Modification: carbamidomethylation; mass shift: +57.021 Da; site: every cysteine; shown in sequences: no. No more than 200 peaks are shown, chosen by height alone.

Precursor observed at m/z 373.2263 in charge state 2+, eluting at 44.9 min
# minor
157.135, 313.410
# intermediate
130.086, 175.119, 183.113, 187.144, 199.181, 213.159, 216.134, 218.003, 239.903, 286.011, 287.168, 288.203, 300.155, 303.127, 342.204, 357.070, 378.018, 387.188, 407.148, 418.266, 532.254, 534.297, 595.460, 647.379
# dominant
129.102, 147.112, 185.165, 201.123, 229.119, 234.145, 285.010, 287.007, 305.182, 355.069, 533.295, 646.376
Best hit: VLDLASK (99%)
Formula: C33H60N8O11; Bond coverage: 6 of 6; Protein's organism: Aspergillus fumigatus; Order not shown by the fragments: none
Peak annotations: y1-H2O (129.102) | y1-NH3 (130.086) | y1 (147.112) | a2 (185.165) | y4-NH3^2 (201.123) | b2 (213.159) | y2-H2O (216.134) | int. LD (229.119) | y2 (234.145) | y3-H2O (287.168) | int. DLA (300.155) | y3 (305.182) | int. LDL (342.204) | int. DLAS (387.188) | y4 (418.266) | y5 (533.295) | y5 M+1 (534.297) | y6 (646.376) | y6 M+1 (647.379)

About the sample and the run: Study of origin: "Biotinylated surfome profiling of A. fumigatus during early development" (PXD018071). Taxonomy: Aspergillus fumigatus CEA10. Cleavage enzyme: trypsin. MS instrument: Q Exactive HF.